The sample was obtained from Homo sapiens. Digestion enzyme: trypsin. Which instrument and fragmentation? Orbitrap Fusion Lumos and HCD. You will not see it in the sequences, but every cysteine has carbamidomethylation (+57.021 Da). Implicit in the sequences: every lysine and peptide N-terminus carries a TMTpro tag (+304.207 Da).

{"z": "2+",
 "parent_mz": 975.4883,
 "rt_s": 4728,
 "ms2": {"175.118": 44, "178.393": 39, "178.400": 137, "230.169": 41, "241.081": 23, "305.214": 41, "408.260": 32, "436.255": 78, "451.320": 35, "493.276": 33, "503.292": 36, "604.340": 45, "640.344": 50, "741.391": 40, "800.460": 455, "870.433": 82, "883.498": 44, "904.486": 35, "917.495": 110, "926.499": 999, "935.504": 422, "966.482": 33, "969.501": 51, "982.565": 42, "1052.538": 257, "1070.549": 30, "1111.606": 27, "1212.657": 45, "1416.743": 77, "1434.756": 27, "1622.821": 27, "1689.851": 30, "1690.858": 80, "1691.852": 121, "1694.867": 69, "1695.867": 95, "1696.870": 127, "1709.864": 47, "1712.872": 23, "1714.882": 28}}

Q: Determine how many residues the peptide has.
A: 15 residues in total.

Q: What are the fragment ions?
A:
ion	m/z
prec-H3PO4++	926.499
y8+	800.460
b7-H3PO4+	1052.538
b5+	870.433
b1+	436.255
y14-H3PO4+	1416.743
b6+	969.501
b3+	640.344
y12-H3PO4+	1212.657
y6+	604.340
y1+	175.118
y9-H3PO4+	883.498
y10-H3PO4+	982.565
tag ion	305.214
b4+	741.391
y5+	503.292
b2+	493.276
prec-H2O++	966.482
a1+	408.260
y11-H3PO4+	1111.606

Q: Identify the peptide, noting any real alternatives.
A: MGFTEVT(ph)PVTGASLR
Match confidence: 99%

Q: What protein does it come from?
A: Double-stranded RNA-specific adenosine deaminase (ADAR, P55265), residues 802 to 816.

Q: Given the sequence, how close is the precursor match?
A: The theoretical value, m/z 975.4900, yields a relative error of -1.7 ppm.

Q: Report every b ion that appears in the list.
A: b1, b2, b3, b4, b5 and b6.